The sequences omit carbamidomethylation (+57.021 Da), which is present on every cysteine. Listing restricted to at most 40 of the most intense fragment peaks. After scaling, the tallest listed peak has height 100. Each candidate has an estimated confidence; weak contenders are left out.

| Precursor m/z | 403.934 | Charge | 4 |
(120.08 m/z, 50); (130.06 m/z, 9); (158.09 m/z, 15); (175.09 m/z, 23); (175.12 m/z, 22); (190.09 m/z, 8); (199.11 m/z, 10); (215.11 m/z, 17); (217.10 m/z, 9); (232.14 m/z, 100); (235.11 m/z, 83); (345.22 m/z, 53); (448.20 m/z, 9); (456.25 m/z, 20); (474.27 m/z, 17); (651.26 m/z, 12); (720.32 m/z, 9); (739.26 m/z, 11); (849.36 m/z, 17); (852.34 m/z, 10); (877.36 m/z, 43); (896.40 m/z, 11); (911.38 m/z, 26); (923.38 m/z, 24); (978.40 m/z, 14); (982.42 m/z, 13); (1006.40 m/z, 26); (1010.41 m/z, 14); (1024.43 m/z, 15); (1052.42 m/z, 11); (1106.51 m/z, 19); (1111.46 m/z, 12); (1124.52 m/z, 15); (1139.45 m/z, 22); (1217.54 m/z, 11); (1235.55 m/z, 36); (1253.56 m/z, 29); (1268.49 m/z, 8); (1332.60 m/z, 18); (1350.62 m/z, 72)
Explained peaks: none
Peptide call: unknown

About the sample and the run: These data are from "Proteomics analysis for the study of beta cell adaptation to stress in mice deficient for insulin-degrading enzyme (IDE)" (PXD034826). The specimen is from Mus musculus. The sample: strain: NOD; material: pancreatic islets. Protease for the digest: trypsin. The experiment used timsTOF as its mass spectrometer. Peaks come from MaxQuant's processed lists, in which most multiply charged fragments are given as 1+.